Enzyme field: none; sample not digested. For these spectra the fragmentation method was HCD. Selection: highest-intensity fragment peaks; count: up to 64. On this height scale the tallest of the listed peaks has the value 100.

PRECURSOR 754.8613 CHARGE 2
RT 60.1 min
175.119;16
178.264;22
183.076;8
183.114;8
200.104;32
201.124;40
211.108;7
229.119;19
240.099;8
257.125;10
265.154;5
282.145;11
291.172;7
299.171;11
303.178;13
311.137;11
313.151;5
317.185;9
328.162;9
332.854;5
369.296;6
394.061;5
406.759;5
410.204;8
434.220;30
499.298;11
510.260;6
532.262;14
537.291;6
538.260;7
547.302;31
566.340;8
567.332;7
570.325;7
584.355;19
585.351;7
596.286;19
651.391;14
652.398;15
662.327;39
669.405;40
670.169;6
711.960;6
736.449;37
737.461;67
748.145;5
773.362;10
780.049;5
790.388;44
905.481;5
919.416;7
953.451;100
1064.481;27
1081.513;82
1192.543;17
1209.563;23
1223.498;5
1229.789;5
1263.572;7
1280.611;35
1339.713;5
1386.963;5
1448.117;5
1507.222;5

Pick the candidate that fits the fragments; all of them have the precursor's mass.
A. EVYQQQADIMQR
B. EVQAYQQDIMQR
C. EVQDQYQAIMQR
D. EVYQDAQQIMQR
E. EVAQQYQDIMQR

Answer: E
Tally of matched b and y ions: 7 for A, 9 for B, 6 for C, 6 for D and 11 for E.

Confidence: firm
Explained peaks:
y1	175.119
int. AQ	200.104
a2	201.124
b2-H2O	211.108
b2	229.119
int. QQ	257.125
b3-H2O	282.145
int. VAQ	299.171
y2	303.178
int. AQQ	328.162
b4-H2O	410.204
y3	434.220
y8-H2O++	532.262
b5-H2O	538.260
y4	547.302
y9-H2O++	596.286
y5	662.327
y6-NH3	773.362
y6	790.388
y7	953.451
y8-NH3	1064.481
y8	1081.513
y9-NH3	1192.543
y9	1209.563
y10-NH3	1263.572
y10	1280.611